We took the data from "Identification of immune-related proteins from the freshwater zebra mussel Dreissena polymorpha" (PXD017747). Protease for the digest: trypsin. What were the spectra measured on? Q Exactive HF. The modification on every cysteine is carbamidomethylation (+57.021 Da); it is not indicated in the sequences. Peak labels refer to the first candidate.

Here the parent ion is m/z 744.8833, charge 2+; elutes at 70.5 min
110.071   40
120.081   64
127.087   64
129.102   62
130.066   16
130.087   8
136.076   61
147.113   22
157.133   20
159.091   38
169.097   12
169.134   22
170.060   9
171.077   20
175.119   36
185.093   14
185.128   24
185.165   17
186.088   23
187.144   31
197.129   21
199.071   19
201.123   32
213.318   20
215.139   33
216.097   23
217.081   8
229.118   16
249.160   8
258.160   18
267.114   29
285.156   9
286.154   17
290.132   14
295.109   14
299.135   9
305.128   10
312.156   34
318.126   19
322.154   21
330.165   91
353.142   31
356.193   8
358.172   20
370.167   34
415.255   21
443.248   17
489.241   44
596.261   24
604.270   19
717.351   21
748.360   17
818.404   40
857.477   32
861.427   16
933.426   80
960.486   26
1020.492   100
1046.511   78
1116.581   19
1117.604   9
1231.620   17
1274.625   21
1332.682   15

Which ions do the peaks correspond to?
- y1 +R, 175.119
- y4 +ANE, 489.241
- y5 +D, 604.270
- y6 +L, 717.351
- y7 +T, 818.404
- y8 +D, 933.426
- y9 +I, 1046.511
- y11 +DI, 1274.625
- b2 +IT, 215.139
- b3 +D, 330.165
- b4 +I, 443.248
- y2-H2O, 286.154
- b2-H2O, 197.129
- b3-H2O, 312.156
- a2, 187.144
- a4, 415.255

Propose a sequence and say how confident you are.
ITDIIDTLDANER, 99%

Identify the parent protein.
Uncharacterized protein (DPMN_138229, A0A9D4G689), residues 55 to 67.

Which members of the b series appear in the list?
b2, b3 and b4.